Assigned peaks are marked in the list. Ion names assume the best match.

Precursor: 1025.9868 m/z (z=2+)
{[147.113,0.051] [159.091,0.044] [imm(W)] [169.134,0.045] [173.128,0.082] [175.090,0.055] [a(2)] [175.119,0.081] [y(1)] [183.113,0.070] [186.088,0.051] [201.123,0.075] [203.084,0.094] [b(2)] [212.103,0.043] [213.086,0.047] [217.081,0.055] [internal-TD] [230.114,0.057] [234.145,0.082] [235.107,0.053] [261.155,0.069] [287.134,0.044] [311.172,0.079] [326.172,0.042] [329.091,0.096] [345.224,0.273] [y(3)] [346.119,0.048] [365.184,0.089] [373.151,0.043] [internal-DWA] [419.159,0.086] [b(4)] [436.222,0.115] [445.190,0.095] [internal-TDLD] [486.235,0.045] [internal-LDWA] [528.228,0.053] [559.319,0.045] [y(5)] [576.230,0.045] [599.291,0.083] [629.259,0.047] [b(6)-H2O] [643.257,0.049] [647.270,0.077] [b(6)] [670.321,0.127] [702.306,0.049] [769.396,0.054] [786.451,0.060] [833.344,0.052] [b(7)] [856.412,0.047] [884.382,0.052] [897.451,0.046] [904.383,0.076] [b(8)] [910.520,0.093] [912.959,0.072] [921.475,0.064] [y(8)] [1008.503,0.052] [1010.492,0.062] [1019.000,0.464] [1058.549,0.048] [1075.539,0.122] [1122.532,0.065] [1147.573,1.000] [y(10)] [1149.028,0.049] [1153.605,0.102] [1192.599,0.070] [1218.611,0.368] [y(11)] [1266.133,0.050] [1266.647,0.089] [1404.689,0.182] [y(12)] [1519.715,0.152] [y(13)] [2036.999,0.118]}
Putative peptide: AMTDLDWAPEFNTVDGLR (90%)
Modified residues: none | Molecular formula: C90H135N23O30S | Theoretical neutral mass: 2049.9466 Da | Share of listed intensity explained: 47% | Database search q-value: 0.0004 | Observed mass: 2049.959 Da
Looks chimeric with: VTQGC[+57.0215]FSFLPDLSDDQIKQQVAYAMSK (3+, m/z 1026.16): 147.113 (y(1)), 201.123 (b(2)), 234.145 (y(2)), 365.184 (y(3)), 436.222 (y(4)), 670.321 (y(6)), 897.451 (y(8)), 1153.605 (y(10)), 2036.999 (y(18))

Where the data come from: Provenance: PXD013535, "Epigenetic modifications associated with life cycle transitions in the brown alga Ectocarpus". Derived from Ectocarpus siliculosus. The sample: strain: Ec32; material: histones from isolated nuclei; extract: acid-extracted histones, SDS-PAGE gel band, protease digest. The enzyme used for digestion was trypsin. Run on Q Exactive HF-X, fragmented with HCD.